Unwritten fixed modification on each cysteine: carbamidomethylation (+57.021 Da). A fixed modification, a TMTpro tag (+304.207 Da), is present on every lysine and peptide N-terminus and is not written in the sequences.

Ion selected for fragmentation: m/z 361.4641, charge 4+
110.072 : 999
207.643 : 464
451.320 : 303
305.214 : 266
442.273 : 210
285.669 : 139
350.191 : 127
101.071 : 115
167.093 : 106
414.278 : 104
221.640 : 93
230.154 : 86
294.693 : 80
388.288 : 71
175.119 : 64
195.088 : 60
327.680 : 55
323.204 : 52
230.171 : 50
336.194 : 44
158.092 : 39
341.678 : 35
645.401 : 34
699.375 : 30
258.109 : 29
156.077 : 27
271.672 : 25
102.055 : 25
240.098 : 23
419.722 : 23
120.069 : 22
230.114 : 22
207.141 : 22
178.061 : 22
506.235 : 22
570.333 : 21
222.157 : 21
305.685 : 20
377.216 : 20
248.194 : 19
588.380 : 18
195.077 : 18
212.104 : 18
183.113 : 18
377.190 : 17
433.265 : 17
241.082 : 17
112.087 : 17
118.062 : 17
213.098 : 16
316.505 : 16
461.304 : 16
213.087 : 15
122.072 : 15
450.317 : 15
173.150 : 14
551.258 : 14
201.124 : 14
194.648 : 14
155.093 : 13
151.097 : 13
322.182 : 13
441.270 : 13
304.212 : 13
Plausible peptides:
- HQEVGHK | almost certain
Mods: only the fixed ones
Elemental formula: C51[13C]14H105N15[15N]4O17
Precursor error: -1.0 ppm
Matched intensity: 67%
Backbone bonds with an ion: 6 of 6
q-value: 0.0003
Protein: Caffeoyl-CoA O-methyltransferase 1 (CCOAOMT1, O49499)
Organism: Arabidopsis thaliana
Order not fixed by the main ion series: none
Assignments:
- 101.07: imm(Q)
- 102.06: imm(E)
- 110.07: imm(H)
- 167.09: internal GH-CO
- 195.09: internal GH
- 221.64: b1^2
- 230.11: internal QE-CO
- 240.10: internal QE-H2O
- 258.11: internal QE
- 285.67: b2^2
- 294.69: y2^2
- 305.21: cleaved tag
- 323.20: y3^2
- 341.68: b3-NH3^2
- 350.19: b3^2
- 414.28: a1
- 419.72: b5-NH3^2
- 442.27: b1
- 451.32: y1
- 570.33: b2
- 588.38: y2
- 645.40: y3
- 699.38: b3

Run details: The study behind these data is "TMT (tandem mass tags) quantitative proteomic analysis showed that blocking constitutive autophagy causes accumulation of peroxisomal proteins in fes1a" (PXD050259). Sample from Arabidopsis thaliana. The sample: material: seedlings; medium: MS solid medium. Protein cleavage by trypsin. Instrument: Q Exactive HF, HCD.